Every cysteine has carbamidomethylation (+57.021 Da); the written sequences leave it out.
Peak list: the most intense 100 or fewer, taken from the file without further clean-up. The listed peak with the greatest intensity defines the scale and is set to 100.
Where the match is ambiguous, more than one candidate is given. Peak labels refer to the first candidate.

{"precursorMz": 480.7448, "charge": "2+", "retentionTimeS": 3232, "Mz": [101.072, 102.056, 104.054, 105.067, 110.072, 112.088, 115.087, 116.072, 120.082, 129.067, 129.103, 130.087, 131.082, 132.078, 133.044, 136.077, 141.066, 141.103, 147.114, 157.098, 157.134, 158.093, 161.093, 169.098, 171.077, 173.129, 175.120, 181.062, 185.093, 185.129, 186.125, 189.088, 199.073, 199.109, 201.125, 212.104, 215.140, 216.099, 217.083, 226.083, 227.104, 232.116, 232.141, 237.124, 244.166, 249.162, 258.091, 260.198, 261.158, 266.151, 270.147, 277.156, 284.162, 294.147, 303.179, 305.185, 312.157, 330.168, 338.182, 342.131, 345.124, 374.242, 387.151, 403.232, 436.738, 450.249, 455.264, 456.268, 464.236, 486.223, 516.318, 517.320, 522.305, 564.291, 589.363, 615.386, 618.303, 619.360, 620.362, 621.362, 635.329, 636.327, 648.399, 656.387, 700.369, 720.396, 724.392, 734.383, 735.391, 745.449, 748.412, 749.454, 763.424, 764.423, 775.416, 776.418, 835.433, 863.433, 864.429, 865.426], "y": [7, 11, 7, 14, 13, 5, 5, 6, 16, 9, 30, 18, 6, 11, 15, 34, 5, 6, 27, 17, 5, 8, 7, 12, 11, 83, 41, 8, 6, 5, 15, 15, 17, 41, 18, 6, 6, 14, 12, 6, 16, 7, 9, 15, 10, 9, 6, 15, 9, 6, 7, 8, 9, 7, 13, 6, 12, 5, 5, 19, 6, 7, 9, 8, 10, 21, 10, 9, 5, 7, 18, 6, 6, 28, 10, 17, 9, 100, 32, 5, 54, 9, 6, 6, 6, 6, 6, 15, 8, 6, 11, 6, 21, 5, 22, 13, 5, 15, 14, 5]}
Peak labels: 175.12 y1, 338.18 y2, 522.31 y4, 619.36 y5, 734.38 y6, 863.43 y7, 227.10 b2, 342.13 b3, 158.09 y1-NH3, 199.11 a2, 102.06 imm E, 112.09 imm R-NH3, 136.08 imm Y, 620.36 y5 isotope, 621.36 y5 2nd isotope, 735.39 y6 isotope, 864.43 y7 isotope, 865.43 y7 2nd isotope
Leading candidate: PEDPALYR, probability 99%
Mass error: +4.0 ppm; Share of listed intensity explained: 28%; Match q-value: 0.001; Observed mass: 959.475 Da; Order not fixed by the main ion series: A5-L6

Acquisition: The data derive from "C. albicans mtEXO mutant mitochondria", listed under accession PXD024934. Sampled organism(s): Candida albicans. Recorded for this sample: material: isolated mitochondria; extract: FASP trypsin digest. Protease: trypsin. Tandem mass spectra were obtained on LTQ Orbitrap Elite by means of HCD fragmentation.